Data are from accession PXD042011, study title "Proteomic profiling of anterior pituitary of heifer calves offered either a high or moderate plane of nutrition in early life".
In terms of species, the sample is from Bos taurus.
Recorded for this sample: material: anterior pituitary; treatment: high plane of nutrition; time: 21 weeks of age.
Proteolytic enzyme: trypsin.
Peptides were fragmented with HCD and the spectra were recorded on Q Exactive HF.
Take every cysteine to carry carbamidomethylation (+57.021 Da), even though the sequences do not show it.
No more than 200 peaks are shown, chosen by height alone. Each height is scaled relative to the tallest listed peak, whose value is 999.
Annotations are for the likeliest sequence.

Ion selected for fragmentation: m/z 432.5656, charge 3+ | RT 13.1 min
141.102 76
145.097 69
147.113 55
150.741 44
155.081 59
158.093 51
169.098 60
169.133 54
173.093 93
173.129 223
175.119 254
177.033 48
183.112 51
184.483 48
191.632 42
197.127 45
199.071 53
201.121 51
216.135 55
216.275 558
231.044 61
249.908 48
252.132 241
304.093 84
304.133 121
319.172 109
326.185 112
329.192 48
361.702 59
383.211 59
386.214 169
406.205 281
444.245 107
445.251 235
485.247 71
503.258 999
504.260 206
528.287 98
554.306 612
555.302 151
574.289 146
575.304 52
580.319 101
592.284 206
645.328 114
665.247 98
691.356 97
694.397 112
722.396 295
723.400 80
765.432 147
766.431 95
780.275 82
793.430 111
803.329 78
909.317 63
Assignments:
- y1, 175.119
- y3, 319.172
- y4, 406.205
- y5, 503.258
- y5++, 252.132
- y6, 574.289
- y7, 645.328
- b6, 554.306
- b7++, 326.185
- b8, 722.396
- b8++, 361.702
- b9, 793.430
- y1-NH3, 158.093
- y5-H2O, 485.247
- a8, 694.397
- a9, 765.432
- PA-CO internal, 141.102
- GP internal, 155.081
- PA internal, 169.098
- PV-CO internal, 169.133
- PV internal, 197.127
- y5 isotope, 504.260
- b8 isotope, 723.400
- a9 isotope, 766.431
Top hit: SRPVGGPAAPSSGR
ID confidence: high, 99%
Elemental formula: C53H90N20O18; Calculated monoisotopic mass: 1294.6742 Da; Bond coverage: 7 of 13; Source protein: Tensin-1 (TNS1, Q9GLM4); Location: 590-603; Species: Bos taurus